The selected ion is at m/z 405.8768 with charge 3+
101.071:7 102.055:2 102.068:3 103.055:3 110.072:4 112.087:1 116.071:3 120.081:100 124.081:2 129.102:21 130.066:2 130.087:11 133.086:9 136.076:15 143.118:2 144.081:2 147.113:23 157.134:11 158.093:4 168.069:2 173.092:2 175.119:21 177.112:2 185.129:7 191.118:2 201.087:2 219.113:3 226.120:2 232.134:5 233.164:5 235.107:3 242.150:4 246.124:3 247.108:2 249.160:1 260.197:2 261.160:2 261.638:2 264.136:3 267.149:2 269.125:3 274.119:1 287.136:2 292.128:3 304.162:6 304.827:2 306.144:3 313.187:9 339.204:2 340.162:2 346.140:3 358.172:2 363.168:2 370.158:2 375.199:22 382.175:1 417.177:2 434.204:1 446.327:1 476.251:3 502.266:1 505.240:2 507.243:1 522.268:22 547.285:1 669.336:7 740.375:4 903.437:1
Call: ALQYAFFAER
Confidence: confident, 99%
Alternatives: none
Modifications: none | Source protein: Peroxisomal bifunctional enzyme (EHHADH, Q08426) | Taxon: Homo sapiens | Order not fixed by the main ion series: A1-L2
Peak labels: 101.07 is imm(Q), 102.06 is imm(E), 112.09 is imm(R-NH3), 120.08 is imm(F), 136.08 is imm(Y), 157.13 is a2, 158.09 is y1-NH3, 173.09 is internal AE-CO, 175.12 is y1, 185.13 is b2, 191.12 is internal AF-CO, 201.09 is internal AE, 219.11 is internal AF, 235.11 is internal YA, 242.15 is internal LQ, 261.64 is y4(2+), 264.14 is internal QY-CO, 287.14 is y2-NH3, 292.13 is internal QY, 304.16 is y2, 313.19 is b3, 358.17 is y3-NH3, 363.17 is internal QYA, 375.20 is y3, 382.18 is internal YAF, 476.25 is b4, 505.24 is y4-NH3, 507.24 is y8-H2O(2+), 522.27 is y4, 547.29 is b5, 669.34 is y5, 740.38 is y6, 903.44 is y7

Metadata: Species of origin: Homo sapiens. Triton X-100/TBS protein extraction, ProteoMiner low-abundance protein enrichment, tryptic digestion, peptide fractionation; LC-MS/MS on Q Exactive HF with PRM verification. Recorded for this sample: material: liver tissue; method: LC-MS/MS, Q Exactive HF. Proteins were cut into peptides with trypsin. Precursors were fragmented using HCD.